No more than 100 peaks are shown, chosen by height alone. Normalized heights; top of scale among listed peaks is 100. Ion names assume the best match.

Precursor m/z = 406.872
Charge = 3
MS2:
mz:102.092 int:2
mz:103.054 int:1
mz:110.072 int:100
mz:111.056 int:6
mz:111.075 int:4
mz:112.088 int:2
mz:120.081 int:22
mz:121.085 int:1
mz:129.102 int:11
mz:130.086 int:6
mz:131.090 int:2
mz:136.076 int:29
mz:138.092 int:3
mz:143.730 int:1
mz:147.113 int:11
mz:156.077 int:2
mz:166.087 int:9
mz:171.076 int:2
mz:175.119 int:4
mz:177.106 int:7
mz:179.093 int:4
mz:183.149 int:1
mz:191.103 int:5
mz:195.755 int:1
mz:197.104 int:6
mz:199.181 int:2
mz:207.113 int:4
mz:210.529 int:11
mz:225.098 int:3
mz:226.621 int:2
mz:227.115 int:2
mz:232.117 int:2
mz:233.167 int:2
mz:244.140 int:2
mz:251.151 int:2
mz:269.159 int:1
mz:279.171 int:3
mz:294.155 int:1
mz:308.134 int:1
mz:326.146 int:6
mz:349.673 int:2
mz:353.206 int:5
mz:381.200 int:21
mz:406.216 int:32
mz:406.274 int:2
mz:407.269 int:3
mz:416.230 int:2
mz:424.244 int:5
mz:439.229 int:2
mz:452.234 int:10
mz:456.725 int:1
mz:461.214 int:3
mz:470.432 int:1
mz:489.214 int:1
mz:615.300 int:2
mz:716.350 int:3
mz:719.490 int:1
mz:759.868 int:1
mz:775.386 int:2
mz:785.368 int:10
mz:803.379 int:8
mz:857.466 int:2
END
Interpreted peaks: y(1) +F = 166.087, y(2) +L = 279.171, y(3) +H = 416.230, b(2) +RS = 244.140, b(3) +H = 381.200, b(3)++ = 191.103, b(4) +A = 452.234, b(4)++ = 226.621, b(5) +Y = 615.300, b(6) +T = 716.350, b(7) +S = 803.379, b(2)-NH3 = 227.115, b(6)-H2O++ = 349.673, b(7)-H2O = 785.368, a(3) = 353.206, a(4) = 424.244, a(7) = 775.386, int SH-CO = 197.104, int SH = 225.098, int HL = 251.151, int TSH-H2O = 308.134, int TSH = 326.146, int TSHL = 439.229, imm H = 110.072, imm R-NH3 = 112.088, imm F = 120.081, imm Y = 136.076, imm H isotope = 111.075, imm F isotope = 121.085
Proposed sequence: RSHAYTSHLF
P(correct): 0.99
Mods: none; Molecular formula: C55H79N17O15; Theoretical neutral mass: 1217.5942 Da; Explained intensity: 67%; Bond coverage: 8 of 9; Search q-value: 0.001; Protein match: Large ribosomal subunit protein bL35 (rpmI, P55874); Protein positions: 24-33; Organism: Bacillus subtilis; Termini: one end was not made by the enzyme; Order not fixed by the main ion series: R1-S2

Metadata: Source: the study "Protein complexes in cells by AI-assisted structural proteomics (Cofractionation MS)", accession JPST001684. Species of origin: Bacillus subtilis subsp. subtilis str. 168. Sample conditions: strain: 168. Digest: trypsin. Instrument | Q Exactive.